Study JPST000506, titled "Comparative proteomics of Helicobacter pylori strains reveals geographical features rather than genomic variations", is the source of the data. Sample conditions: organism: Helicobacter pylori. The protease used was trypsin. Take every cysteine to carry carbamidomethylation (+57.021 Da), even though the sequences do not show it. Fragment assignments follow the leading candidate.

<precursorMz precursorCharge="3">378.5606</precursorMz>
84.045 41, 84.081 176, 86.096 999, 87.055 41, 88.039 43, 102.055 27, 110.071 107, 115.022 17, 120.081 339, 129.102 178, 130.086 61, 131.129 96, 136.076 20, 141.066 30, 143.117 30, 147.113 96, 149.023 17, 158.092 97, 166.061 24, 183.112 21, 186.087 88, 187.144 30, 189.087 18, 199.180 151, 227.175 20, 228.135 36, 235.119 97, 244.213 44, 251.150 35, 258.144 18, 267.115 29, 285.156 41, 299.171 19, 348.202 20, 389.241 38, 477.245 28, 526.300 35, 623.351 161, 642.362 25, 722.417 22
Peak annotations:
  84.045 imm. E-H2O
  84.081 imm. K-NH3
  86.096 imm. L/I
  87.055 imm. N
  102.055 imm. E
  110.071 imm. H
  129.102 y1-H2O+
  130.086 y1-NH3+
  147.113 y1+
  158.092 int(NA-CO)
  186.087 int(NA)
  199.180 a2+
  227.175 b2+
  228.135 int(LN)
  235.119 int(PH)
  251.150 int(HL)
  258.144 y2-H2O+
  285.156 int(NAV)
  299.171 int(LNA)
  348.202 int(PHL)
  389.241 y3+
  477.245 int(PHLE)
  526.300 y4+
  623.351 y5+
  722.417 y6+
Interpretation: LLNAVPHLEK
Assignment confidence: 99%
Modified residues: none | Precursor mass error: -0.4 ppm | Matched intensity: 77% | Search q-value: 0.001 | Order not fixed by the main ion series: N3-A4, L8-E9